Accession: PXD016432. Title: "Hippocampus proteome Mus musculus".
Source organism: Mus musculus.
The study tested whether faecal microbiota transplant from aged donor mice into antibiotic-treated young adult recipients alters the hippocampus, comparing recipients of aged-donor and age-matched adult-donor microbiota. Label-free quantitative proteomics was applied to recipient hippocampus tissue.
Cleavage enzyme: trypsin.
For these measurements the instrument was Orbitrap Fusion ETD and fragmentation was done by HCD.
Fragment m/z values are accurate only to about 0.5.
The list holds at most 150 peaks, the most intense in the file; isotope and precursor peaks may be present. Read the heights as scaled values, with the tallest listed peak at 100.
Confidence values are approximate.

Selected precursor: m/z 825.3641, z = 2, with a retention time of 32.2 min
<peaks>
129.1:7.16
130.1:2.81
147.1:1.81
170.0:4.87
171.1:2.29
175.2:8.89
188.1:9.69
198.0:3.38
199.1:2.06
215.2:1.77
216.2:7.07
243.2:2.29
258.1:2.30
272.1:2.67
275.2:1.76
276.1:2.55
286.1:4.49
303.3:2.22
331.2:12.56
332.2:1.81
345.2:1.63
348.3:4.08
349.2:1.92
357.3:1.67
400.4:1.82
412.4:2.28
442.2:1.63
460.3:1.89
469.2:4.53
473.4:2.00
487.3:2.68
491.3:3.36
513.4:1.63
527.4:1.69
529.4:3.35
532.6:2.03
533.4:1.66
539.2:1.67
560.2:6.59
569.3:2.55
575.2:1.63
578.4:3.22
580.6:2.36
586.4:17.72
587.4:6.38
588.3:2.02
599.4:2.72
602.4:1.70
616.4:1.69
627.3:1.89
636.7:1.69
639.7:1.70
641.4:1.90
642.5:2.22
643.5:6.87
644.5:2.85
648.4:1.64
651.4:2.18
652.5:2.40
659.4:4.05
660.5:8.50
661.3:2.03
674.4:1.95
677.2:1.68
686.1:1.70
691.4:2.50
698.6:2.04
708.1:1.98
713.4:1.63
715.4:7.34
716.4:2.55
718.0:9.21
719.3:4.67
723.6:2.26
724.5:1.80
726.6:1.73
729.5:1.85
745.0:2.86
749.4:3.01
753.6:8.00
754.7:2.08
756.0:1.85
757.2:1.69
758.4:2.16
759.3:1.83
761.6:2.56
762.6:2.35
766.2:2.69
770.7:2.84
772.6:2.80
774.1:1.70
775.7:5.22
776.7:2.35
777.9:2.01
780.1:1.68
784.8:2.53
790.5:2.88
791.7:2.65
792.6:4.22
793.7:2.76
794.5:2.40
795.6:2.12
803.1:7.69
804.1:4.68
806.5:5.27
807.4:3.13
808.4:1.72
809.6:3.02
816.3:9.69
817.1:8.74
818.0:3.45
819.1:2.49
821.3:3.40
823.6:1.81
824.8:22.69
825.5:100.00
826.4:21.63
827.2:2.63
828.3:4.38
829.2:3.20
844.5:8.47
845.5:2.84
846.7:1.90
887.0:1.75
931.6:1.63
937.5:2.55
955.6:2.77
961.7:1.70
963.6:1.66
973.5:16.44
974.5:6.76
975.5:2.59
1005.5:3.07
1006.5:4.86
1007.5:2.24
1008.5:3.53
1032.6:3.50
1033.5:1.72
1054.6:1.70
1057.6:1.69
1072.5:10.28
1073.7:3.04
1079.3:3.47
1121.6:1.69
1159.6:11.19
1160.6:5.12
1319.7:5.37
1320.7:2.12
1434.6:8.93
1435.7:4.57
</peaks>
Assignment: [Carbamidomethyl]-SADC[Carbamidomethyl]SVEEEPWKR (prob. 0.85)
Chemical formula: C68H104N20O26S; Theoretical neutral mass: 1648.7151 Da; Precursor mass error: -0.9 ppm; Source protein: Excitatory amino acid transporter 2 (Slc1a2, P43006); Residues: 558-570; Species: Mus musculus; Observed mass: 1648.714 Da
Labelled peaks:
175.2 → y1
188.1 → a2
198.0 → b2-H2O
216.2 → b2
303.3 → y2
331.2 → b3
491.3 → b4
560.2 → b5-H2O
569.3 → y4-NH3
586.4 → y4
587.4 → y4 13C
660.5 → y10^2
677.2 → b6
715.4 → y5
716.4 → y5 13C
718.0 → y11^2
753.6 → y12^2
816.3 → precursor-H2O^2
844.5 → y6
845.5 → y6 13C
973.5 → y7
974.5 → y7 13C
1054.6 → y8-H2O
1072.5 → y8
1073.7 → y8 13C
1159.6 → y9
1160.6 → y9 13C
1319.7 → y10
1320.7 → y10 13C
1434.6 → y11
1435.7 → y11 13C